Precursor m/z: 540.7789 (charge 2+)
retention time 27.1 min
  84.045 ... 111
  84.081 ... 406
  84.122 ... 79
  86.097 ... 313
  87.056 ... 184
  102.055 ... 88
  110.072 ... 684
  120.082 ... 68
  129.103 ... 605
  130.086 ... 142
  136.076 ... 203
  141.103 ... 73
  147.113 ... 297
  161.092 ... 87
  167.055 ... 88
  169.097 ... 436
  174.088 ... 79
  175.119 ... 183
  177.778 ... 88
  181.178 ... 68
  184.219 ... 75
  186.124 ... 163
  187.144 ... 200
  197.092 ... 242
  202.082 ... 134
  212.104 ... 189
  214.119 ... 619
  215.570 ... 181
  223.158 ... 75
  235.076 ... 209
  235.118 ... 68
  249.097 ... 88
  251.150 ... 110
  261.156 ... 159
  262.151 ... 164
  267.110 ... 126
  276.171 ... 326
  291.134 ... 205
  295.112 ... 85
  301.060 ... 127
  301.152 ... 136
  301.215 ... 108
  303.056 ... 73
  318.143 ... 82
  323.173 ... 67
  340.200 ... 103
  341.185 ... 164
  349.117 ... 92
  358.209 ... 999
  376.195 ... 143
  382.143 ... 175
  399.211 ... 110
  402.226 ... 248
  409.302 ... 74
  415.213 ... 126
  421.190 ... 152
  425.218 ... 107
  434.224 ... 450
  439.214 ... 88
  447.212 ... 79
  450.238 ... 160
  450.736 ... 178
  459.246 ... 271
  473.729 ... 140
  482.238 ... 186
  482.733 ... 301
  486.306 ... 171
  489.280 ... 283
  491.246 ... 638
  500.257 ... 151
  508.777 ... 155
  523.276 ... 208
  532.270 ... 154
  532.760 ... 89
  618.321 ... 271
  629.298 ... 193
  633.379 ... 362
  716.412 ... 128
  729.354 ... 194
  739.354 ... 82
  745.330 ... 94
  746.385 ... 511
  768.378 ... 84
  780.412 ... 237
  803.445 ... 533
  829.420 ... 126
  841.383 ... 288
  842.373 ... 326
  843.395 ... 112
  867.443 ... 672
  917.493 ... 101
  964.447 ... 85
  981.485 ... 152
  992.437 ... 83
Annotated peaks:
ion	m/z
y1 +K	147.11
y2 +N	261.16
y3 +P	358.21
y4 +K	486.31
y5 +F	633.38
y6 +M[+15.9949]	780.41
y7 +S	867.44
y7++	434.22
y8 +N	981.49
y8++	491.25
b2 +VN	214.12
b3 +S	301.15
y1-H2O	129.10
y1-NH3	130.09
y3-H2O	340.20
y3-NH3	341.19
y6-CH4SO	716.41
y7-CH4SO	803.45
y7-CH4SO++	402.23
y7-H2O++	425.22
y8-CH4SO++	459.25
y8-H2O++	482.24
y8-NH3++	482.73
b2-NH3	197.09
a2	186.12
prec-NH3++	532.27
int. NSM[+15.9949]	349.12
int. SM[+15.9949]F	382.14
imm(K-NH3)	84.08
imm(N)	87.06
imm(F)	120.08
Best hit: VNSM[+15.9949]FKPNK
Match probability: 0.99
Mods: oxidation on M4 | Molecular formula: C47H77N13O14S | Error: -0.1 ppm | Explained intensity: 48% | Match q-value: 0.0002 | Taxon: Segatella baroniae | Residues whose order the peaks leave open: none
Likely co-fragmented peptide: STM[+15.9949]QELNSR, 2+, precursor 541.25. Ions: y1 175.12, y2 262.15, y3 376.20, y4 489.28, y5 618.32, y6 746.39

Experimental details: The analysed material came from Segatella baroniae B14. Experimental condition: strain: B14; material: cells; medium: M2-B. The digest was prepared with trypsin. These are HCD spectra acquired on Q Exactive HF.